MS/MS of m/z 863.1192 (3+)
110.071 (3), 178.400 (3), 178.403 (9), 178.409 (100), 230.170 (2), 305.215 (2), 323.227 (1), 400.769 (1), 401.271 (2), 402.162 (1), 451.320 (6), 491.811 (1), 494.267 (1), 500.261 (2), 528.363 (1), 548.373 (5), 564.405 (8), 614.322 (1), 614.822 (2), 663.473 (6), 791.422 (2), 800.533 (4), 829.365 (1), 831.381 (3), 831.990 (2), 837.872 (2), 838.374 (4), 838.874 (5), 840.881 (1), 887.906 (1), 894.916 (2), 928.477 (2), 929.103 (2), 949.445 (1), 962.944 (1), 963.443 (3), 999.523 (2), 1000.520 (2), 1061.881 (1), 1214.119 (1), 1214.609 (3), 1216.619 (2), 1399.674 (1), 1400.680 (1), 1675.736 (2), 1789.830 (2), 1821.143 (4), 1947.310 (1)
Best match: (tmtpro)-QQTQ(deam)HAVEGDC(cam)DIHVLK(tmtpro) 45% or (tmtpro)-QQ(deam)TQHAVEGDC(cam)DIHVLK(tmtpro) 35% or (tmtpro)-Q(deam)QTQHAVEGDC(cam)DIHVLK(tmtpro) 15%
The doubt is over which residue is modified.
Protein: Alpha-2-HS-glycoprotein (AHSG, P12763) | Protein positions: 104-120 | Taxon: Bos taurus | Observed mass: 2586.336 Da
Explained peaks (top candidate):
y1 451.320
y2 564.405
y3 663.473
y4 800.533
y4++ 400.769
b4 791.422
b5 928.477
b6 999.523
b6++ 500.261
b8++ 614.322
b10 1399.674
b12++ 837.872
b14++ 962.944
b12-NH3++ 829.365
immonium H 110.071
cleaved tag 305.215
b8++ isotope 614.822
b12++ isotope 838.374
b12++ 2nd isotope 838.874
b6 isotope 1000.520
b10 isotope 1400.680

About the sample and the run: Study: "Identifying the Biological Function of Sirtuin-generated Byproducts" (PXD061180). The biological source of the sample is Homo sapiens. Experimental condition: strain: HCT116; material: cell lysate; extract: soluble fraction after 48-58 °C heat gradient; multiplexed treatments: water control, O-acetyl-ADP-ribose, ADP-ribose, nicotinamide, NAD, AMP (1 mM each). Proteins were digested with trypsin. MS instrument: Orbitrap Fusion Lumos | fragmentation: HCD.